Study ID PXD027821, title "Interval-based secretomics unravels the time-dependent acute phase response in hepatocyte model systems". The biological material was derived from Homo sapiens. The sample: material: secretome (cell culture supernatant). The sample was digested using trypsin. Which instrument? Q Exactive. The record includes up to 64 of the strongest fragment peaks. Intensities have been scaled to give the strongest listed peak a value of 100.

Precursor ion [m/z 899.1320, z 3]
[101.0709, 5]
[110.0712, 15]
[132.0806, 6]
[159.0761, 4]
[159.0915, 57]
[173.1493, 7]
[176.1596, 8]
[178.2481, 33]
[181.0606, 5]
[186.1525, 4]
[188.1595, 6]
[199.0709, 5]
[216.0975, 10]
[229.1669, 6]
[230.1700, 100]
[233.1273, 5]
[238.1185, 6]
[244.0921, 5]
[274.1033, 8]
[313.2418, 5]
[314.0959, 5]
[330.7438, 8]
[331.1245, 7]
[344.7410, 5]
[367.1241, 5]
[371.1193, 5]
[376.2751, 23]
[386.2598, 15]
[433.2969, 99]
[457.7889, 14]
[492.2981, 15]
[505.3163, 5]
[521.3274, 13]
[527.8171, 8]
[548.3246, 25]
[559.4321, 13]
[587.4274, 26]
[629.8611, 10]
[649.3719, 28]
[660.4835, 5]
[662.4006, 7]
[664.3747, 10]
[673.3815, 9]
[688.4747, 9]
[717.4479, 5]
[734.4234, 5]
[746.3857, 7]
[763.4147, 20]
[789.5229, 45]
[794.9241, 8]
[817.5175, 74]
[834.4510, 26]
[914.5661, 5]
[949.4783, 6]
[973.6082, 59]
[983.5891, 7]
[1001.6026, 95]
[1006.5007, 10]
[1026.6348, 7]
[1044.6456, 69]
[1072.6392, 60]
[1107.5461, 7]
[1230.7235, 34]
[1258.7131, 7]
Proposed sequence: (tmt)-K(tmt)TEPSAWSQDTGDANTN(deam)GK(tmt)
Probability: 0.99
Competing matches: none found
Matched intensity: 85%
Source protein: Protein LYRIC (MTDH, Q86UE4)
Position in protein: 316-334
Taxon: Homo sapiens
Precursor neutral mass: 2694.374 Da
Peak identities: imm Q at 101.0709, internal-SA at 159.0761, imm W at 159.0915, internal-SQ at 216.0975, whole tag at 230.1700, internal-QD at 244.0921, internal-DTG at 274.1033, internal-SQD at 331.1245, b2^2+ at 344.7410, y1 at 376.2751, y2 at 433.2969, b4^2+ at 457.7889, b5-H2O^2+ at 492.2981, b6-H2O^2+ at 527.8171, y3 at 548.3246, a1 at 559.4321, b1 at 587.4274, b7^2+ at 629.8611, y4 at 649.3719, a2 at 660.4835, b8-H2O^2+ at 664.3747, b8^2+ at 673.3815, b2 at 688.4747, y5-NH3 at 746.3857, y5 at 763.4147, a3 at 789.5229, b10^2+ at 794.9241, b3 at 817.5175, y6 at 834.4510, b4 at 914.5661, y7 at 949.4783, a5 at 973.6082, b5-H2O at 983.5891, b5 at 1001.6026, y8 at 1006.5007, a6 at 1044.6456, b6 at 1072.6392, y9 at 1107.5461, a7 at 1230.7235, b7 at 1258.7131